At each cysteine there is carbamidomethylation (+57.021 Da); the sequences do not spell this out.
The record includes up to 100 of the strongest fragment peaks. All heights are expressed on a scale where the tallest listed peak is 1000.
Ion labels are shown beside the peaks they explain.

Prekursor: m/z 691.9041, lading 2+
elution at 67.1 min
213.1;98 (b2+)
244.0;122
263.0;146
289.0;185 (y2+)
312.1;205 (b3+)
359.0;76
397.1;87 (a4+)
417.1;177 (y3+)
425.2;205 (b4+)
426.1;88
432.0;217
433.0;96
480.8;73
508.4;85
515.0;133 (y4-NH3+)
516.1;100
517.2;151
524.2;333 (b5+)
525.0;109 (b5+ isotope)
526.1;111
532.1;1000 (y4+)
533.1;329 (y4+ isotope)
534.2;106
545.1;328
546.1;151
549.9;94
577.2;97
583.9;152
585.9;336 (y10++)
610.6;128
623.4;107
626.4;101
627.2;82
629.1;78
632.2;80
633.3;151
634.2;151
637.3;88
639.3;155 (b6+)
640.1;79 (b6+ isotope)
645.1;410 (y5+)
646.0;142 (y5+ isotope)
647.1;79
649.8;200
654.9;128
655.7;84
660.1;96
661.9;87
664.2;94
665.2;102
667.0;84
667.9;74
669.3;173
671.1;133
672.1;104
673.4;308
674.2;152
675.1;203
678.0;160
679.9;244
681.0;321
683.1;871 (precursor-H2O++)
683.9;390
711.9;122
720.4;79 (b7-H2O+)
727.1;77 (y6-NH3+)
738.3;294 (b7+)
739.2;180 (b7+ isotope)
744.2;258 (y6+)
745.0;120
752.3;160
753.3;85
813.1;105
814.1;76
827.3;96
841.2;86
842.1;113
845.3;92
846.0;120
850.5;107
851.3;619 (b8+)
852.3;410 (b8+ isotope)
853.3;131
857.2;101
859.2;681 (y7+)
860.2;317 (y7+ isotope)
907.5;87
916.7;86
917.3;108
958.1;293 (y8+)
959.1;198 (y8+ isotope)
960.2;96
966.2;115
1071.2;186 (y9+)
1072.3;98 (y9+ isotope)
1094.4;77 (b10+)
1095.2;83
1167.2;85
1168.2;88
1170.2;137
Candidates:
  LVVIVDVLDQNR, probability 0.50
  LVVIVDVIDQNR, probability 0.50
The I/L forms fit the peaks equally well.
Precursor neutral mass: 1381.794 Da

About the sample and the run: Digest: trypsin. Ions fragmented via CID. Fragment tolerance: 0.5 m/z.